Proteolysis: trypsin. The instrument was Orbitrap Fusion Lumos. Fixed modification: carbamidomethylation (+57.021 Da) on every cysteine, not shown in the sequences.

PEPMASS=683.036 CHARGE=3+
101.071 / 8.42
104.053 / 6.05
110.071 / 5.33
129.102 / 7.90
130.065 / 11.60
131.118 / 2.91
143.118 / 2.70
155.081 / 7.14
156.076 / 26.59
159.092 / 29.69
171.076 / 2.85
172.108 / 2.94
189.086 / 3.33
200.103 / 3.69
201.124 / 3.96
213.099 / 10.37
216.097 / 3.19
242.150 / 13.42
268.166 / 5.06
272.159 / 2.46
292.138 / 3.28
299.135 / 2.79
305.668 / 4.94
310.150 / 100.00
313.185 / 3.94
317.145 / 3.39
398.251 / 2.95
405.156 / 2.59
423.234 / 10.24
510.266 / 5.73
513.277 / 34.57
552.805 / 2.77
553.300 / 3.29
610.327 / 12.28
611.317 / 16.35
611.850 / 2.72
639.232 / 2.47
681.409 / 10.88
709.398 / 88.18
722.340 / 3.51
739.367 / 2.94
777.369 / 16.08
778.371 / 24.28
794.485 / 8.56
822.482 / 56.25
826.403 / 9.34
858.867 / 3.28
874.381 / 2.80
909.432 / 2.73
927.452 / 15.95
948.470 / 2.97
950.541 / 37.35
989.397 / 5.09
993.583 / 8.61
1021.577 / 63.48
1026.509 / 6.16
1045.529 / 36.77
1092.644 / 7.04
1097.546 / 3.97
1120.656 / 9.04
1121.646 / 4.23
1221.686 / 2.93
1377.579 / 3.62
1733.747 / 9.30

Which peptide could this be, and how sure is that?
RIQDPVLQAVTSQTSLPGH - confident

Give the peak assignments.
310.150 is y3, 709.398 is b6, 1021.577 is b9, 822.482 is b7, 950.541 is b8, 513.277 is b4, 156.076 is y1, 611.317 is y6, 927.452 is y9, 242.150 is internal IQ, 610.327 is b5, 213.099 is y2, 423.234 is y4, 826.403 is y8, 993.583 is a9, 794.485 is a7, 101.071 is immonium Q, 155.081 is internal PG, 510.266 is y5, 110.071 is immonium H, 268.166 is internal LPG, 305.668 is b5^2, 1097.546 is y11, 201.124 is internal VT, 313.185 is internal LQA, 200.103 is internal QA, 722.340 is y7-17, 317.145 is internal TSQ, 189.086 is internal TS, 292.138 is y3-18, 216.097 is internal SQ, 398.251 is b3, 739.367 is y7, 172.108 is internal QA-28, 1221.686 is b11, 171.076 is internal TS-18, 299.135 is internal TSQ-18, 909.432 is y9-18, 272.159 is internal AVT

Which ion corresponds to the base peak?
That peak, m/z 310.150, is y3: the last 3 residues (PGH), charge 1+.

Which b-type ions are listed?
b3, b4, b5, b6, b7, b8, b9 and b11.

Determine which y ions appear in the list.
y1, y2, y3, y4, y5, y6, y7, y8, y9 and y11.

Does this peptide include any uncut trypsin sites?
Yes, 1; the enzyme did not cut after R1.